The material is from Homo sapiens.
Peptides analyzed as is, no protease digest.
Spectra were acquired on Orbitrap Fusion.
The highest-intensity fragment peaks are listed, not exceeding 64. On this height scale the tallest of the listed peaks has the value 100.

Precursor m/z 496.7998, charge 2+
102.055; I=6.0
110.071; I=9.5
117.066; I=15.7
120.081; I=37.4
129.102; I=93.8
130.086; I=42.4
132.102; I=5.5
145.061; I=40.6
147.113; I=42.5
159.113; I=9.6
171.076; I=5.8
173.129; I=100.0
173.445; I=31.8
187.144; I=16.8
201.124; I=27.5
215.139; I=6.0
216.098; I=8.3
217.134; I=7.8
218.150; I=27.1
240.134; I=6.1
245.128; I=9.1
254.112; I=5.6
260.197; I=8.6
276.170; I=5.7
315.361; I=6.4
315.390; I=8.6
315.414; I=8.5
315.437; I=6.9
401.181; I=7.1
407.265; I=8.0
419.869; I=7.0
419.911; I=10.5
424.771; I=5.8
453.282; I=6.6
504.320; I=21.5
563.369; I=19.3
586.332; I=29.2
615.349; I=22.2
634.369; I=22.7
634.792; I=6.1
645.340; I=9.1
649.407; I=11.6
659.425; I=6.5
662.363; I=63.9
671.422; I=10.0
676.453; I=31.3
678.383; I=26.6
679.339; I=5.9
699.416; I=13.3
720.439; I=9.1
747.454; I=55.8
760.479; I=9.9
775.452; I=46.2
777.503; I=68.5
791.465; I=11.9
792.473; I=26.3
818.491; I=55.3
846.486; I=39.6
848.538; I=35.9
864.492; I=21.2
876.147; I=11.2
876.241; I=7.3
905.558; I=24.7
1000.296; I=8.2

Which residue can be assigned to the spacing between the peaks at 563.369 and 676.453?
Spacing 113.084 -> leucine or isoleucine (L/I), residue mass 113.084.

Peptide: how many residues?
It has 9 residues.

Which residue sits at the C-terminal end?
That is lysine (K).

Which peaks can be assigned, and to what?
a2 at 117.066, imm(F) at 120.081, y1-H2O at 129.102, y1-NH3 at 130.086, b2 at 145.061, y1 at 147.113, b3 at 216.098, y2-H2O at 276.170, y3 at 407.265, y7++ at 424.771, y8++ at 453.282, y4 at 563.369, b6 at 586.332, y5-NH3 at 659.425, a7 at 671.422, y5 at 676.453, b7 at 699.416, y6-NH3 at 760.479, y6 at 777.503, a8 at 818.491, b8 at 846.486, y7 at 848.538, y8 at 905.558

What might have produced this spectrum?
SGATIRIFK
Assignment confidence: very high, 99%
Next best: nothing close

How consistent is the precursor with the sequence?
Calculated m/z 496.7980 implies an error of +3.6 ppm.